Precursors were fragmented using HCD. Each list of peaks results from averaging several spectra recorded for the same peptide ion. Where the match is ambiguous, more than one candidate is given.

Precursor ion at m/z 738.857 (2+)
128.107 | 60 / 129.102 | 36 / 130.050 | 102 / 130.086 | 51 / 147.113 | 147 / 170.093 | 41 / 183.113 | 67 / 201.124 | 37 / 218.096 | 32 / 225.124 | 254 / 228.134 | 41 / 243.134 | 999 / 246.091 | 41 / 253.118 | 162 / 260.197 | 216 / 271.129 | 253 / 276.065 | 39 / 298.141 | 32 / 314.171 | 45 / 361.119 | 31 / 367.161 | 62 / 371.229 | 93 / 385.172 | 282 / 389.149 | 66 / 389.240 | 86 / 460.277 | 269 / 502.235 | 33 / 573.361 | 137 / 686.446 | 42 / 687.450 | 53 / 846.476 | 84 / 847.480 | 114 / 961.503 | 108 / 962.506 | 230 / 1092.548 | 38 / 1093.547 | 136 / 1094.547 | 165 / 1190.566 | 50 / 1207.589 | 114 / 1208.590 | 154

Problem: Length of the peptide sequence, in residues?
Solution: Length: 12 residues.

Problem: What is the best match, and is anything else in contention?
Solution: [+42.0106]-DLNMDC[+57.0215]IIAEIK
Est. probability: 0.99

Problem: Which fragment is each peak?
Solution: 147.113: y(1), 260.197: y(2), 389.240: y(3), 460.277: y(4), 573.361: y(5), 686.446: y(6), 846.476: y(7), 961.503: y(8), 1092.548: y(9), 271.129: b(2), 385.172: b(3), 129.102: y(1)-H2O, 130.086: y(1)-NH3, 371.229: y(3)-H2O, 253.118: b(2)-H2O, 367.161: b(3)-H2O, 130.050: a(1), 243.134: a(2), 218.096: NM-CO internal, 228.134: LN internal, 246.091: NM internal, 276.065: DC[+57.0215] internal, 314.171: IAE internal, 361.119: NMD internal, 389.149: DC[+57.0215]I internal, 502.235: DC[+57.0215]II internal

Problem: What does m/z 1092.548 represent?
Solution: At m/z 1092.548 the ion is y(9), which denotes the last 9 residues (MDCIIAEIK), charge 1+.

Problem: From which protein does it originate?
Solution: Keratin, type II cuticular Hb5 (KRT85, P78386), residues 285 to 296 (other genes whose proteins hold it: 2).